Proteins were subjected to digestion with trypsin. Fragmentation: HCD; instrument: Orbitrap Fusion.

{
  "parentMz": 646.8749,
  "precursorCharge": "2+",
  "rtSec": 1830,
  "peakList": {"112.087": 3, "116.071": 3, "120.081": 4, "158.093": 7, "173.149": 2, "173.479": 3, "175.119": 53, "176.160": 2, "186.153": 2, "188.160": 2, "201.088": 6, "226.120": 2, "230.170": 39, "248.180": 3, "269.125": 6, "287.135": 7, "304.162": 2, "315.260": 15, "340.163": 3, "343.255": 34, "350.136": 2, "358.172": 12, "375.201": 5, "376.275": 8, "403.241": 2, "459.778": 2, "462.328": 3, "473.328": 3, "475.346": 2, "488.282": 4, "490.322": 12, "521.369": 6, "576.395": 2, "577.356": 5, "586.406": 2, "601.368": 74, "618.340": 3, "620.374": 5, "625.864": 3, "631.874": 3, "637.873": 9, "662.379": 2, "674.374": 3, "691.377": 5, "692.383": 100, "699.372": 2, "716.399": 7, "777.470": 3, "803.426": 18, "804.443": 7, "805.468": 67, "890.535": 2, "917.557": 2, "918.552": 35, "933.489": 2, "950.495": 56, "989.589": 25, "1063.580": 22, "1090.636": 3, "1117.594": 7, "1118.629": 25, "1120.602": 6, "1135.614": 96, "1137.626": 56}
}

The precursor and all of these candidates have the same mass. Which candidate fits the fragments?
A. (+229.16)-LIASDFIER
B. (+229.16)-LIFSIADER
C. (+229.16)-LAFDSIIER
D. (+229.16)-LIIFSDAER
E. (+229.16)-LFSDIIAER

E
b and y ions matched in the spectrum: 6 for A, 6 for B, 6 for C, 8 for D and 16 for E.

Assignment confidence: 99%
Explained peaks:
| m/z | ion |
|---|---|
| 112.087 | imm R-17 |
| 120.081 | imm F |
| 158.093 | y1-17 |
| 175.119 | y1 |
| 201.088 | AE internal |
| 230.170 | intact tag |
| 287.135 | y2-17 |
| 304.162 | y2 |
| 315.260 | a1 |
| 343.255 | b1 |
| 350.136 | FSD internal |
| 358.172 | y3-17 |
| 375.201 | y3 |
| 462.328 | a2 |
| 488.282 | y4 |
| 490.322 | b2 |
| 577.356 | b3 |
| 601.368 | y5 |
| 637.873 | parent-18(2+) |
| 674.374 | b4-18 |
| 692.383 | b4 |
| 699.372 | y6-17 |
| 716.399 | y6 |
| 777.470 | a5 |
| 803.426 | y7 |
| 805.468 | b5 |
| 918.552 | b6 |
| 950.495 | y8 |
| 989.589 | b7 |
| 1090.636 | a8 |
| 1118.629 | b8 |